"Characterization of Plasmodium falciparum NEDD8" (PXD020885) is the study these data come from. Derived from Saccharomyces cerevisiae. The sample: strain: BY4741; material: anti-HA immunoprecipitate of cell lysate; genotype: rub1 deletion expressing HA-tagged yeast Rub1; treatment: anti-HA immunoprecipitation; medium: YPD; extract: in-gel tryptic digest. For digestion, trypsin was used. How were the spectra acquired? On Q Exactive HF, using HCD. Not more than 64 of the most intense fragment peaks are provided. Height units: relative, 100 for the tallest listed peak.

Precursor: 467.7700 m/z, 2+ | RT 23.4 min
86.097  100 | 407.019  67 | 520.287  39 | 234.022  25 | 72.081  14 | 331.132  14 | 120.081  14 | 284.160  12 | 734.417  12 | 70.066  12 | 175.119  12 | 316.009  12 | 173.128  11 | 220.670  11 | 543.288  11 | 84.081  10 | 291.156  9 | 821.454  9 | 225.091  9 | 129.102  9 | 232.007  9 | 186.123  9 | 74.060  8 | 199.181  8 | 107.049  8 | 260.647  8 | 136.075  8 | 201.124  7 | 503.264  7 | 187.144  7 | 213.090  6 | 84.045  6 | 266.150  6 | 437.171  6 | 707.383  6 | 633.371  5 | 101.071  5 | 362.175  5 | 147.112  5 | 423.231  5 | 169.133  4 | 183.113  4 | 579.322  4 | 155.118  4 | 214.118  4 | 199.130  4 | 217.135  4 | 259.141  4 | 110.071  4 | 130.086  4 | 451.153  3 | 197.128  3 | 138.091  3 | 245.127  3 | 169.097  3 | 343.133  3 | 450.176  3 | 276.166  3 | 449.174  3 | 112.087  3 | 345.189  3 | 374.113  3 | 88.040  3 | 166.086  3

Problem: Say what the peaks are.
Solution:
175.119 → y1 +R
276.166 → y2 +T
423.231 → y3 +F
520.287 → y4 +P
260.647 → y4++
633.371 → y5 +L
734.417 → y6 +T
821.454 → y7 +S
201.124 → b2 +LS
259.141 → y2-NH3
503.264 → y4-NH3
183.113 → b2-H2O
284.160 → b3-H2O
173.128 → a2
217.135 → internal PF-CO
245.127 → internal PF
70.066 → immonium P
74.060 → immonium T
86.097 → immonium L/I
112.087 → immonium R-NH3
120.081 → immonium F

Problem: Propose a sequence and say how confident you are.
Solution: {"LSTLPFTR": "confident, 99%"}

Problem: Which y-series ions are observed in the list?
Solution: y1, y2, y3, y4, y5, y6 and y7.